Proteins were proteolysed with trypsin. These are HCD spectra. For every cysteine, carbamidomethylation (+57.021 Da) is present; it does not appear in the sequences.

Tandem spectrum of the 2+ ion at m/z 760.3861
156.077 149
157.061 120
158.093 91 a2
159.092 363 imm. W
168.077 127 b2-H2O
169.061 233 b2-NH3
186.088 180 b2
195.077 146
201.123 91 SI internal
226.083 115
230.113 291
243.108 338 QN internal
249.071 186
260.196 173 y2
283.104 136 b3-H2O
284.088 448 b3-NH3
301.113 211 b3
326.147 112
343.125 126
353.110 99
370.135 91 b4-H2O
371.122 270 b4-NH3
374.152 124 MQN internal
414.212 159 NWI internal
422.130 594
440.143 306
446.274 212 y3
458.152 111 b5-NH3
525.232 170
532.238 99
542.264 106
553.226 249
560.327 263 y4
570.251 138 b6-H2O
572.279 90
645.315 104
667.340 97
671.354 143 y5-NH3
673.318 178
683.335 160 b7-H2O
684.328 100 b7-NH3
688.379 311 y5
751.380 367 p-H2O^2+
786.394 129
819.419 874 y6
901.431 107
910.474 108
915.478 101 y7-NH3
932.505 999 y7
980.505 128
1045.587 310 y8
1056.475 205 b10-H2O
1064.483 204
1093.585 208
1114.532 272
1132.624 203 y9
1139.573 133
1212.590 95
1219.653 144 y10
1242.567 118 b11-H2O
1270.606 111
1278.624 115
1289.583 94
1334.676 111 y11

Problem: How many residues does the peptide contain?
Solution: Its length is 13 residues.

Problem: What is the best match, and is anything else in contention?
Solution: QGDSSIIMQNWIK - 99%

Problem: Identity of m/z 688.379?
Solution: Identity of m/z 688.379: y5 - the last 5 residues (QNWIK), charge 1+.

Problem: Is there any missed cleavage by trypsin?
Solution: None were missed.

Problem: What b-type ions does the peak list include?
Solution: b2 and b3.